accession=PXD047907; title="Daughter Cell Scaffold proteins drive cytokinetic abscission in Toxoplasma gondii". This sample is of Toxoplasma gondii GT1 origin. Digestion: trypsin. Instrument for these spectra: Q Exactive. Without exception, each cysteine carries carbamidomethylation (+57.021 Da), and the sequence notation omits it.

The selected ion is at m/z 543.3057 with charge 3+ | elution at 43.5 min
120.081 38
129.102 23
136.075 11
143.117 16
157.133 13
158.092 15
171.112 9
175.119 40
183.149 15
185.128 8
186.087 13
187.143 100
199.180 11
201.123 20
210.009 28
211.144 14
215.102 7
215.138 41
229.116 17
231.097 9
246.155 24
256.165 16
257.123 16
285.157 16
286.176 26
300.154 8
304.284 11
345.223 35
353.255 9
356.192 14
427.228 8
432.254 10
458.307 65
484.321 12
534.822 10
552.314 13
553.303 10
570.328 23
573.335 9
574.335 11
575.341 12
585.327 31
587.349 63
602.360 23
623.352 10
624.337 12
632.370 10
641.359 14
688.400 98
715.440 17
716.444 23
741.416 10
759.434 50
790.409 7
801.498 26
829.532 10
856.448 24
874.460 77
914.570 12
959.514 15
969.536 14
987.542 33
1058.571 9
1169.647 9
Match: TLAVNAALDATELVAR 0.99
Modified residues: none; Elemental formula: C70H122N20O24; Calculated monoisotopic mass: 1626.8941 Da; Explained intensity: 68%; Backbone bonds with an ion: 12 of 15; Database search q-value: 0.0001; Protein's organism: Toxoplasma gondii; Residues whose order the peaks leave open: T1-L2, V4-A6
Peak labels: 175.119 -> y(1), 246.155 -> y(2), 345.223 -> y(3), 458.307 -> y(4), 587.349 -> y(5), 688.400 -> y(6), 759.434 -> y(7), 874.460 -> y(8), 987.542 -> y(9), 1058.571 -> y(10), 215.138 -> b(2), 286.176 -> b(3), 570.328 -> b(6), 641.359 -> b(7), 158.092 -> y(1)-NH3, 741.416 -> y(7)-H2O, 856.448 -> y(8)-H2O, 969.536 -> y(9)-H2O, 552.314 -> b(6)-H2O, 623.352 -> b(7)-H2O, 624.337 -> b(7)-NH3, 187.143 -> a(2), 143.117 -> internal AV-CO, 157.133 -> internal LA-CO, 171.112 -> internal AV, 185.128 -> internal LA, 186.087 -> internal NA, 201.123 -> internal LD-CO, 229.116 -> internal LD, 231.097 -> internal TE, 257.123 -> internal NAA, 285.157 -> internal AVN, 300.154 -> internal ALD, 356.192 -> internal AVNA
Apparently also in the isolation window: AALLLGLGSLR, charge 2, m/z 542.35; its peaks: 256.165 -> b(3), 432.254 -> y(4), 602.360 -> y(6), 715.440 -> y(7)